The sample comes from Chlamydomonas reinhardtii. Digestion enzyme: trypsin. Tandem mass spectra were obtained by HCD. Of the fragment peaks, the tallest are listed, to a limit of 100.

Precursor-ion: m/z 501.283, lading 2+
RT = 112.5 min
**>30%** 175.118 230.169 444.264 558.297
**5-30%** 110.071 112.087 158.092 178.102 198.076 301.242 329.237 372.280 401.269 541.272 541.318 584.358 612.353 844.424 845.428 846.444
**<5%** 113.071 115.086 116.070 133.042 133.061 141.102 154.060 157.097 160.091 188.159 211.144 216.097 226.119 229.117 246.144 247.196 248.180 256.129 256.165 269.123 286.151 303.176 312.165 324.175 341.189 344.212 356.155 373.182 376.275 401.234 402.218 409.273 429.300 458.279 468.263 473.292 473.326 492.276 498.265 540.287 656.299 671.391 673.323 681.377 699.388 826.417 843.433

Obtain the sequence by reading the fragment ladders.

In neutral form, the 2+ precursor at m/z 501.283 has a mass of 1000.551 Da.

Take water plus a proton (19.018) as the start and read the y series from the C-terminus:
y1 175.118: +156.100 = R
y2 303.176: +128.058 = Q
y? 558.297: +255.121 = a gap of unknown composition
y? 673.323: +115.026 = D
Remainder from the last y ion to MH+: 328.24 = V with the terminal +229.16

In the b series, reading runs from the N-terminus and begins at a proton (1.007):
b1 329.237: +328.230 = V with the terminal +229.16
b2 444.264: +115.027 = D
b3 541.318: +97.054 = P
b4 612.353: +71.035 = A
b5 699.388: +87.035 = S
How far from the last b ion to MH+ minus water? 284.16 = possibly Q + R

It matches [+229.1629]-VDPASQR, which is 1000.550 Da by calculation.

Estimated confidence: 0.99
Peak identities:
112.087,R-NH3 immonium
158.092,y1-NH3
175.118,y1
216.097,SQ internal
230.169,intact tag
256.129,PAS internal
286.151,y2-NH3
301.242,a1
303.176,y2
329.237,b1
373.182,y3-NH3
444.264,b2
492.276,precursor-H2O++
540.287,y5-H2O
541.272,y5-NH3
541.318,b3
558.297,y5
584.358,a4
612.353,b4
656.299,y6-NH3
671.391,a5
673.323,y6
681.377,b5-H2O
699.388,b5